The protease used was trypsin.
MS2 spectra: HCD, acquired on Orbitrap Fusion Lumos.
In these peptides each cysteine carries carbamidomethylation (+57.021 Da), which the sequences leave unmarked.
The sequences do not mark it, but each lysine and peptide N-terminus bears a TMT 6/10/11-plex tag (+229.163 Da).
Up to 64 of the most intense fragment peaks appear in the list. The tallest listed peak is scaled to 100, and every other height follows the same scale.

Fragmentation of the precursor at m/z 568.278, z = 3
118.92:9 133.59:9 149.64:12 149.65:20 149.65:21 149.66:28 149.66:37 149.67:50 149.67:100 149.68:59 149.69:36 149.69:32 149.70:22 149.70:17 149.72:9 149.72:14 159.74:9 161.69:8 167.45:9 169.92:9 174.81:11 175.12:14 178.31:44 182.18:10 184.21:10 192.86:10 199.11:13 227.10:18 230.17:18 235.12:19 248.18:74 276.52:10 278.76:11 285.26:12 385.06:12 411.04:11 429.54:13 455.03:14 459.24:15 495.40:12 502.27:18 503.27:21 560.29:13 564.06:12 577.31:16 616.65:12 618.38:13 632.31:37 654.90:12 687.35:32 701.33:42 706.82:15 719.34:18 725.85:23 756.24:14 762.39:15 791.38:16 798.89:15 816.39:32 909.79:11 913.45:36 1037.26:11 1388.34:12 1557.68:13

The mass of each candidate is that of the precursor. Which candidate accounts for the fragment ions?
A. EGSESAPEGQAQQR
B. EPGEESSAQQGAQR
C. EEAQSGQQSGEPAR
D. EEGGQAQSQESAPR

The answer is A.

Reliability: 0.99
Peaks accounted for: 175.12 [y1], 230.17 [whole tag], 502.27 [y4], 503.27 [b3], 632.31 [b4], 687.35 [y6], 701.33 [b5-H2O], 719.34 [b5], 816.39 [y7], 913.45 [y8]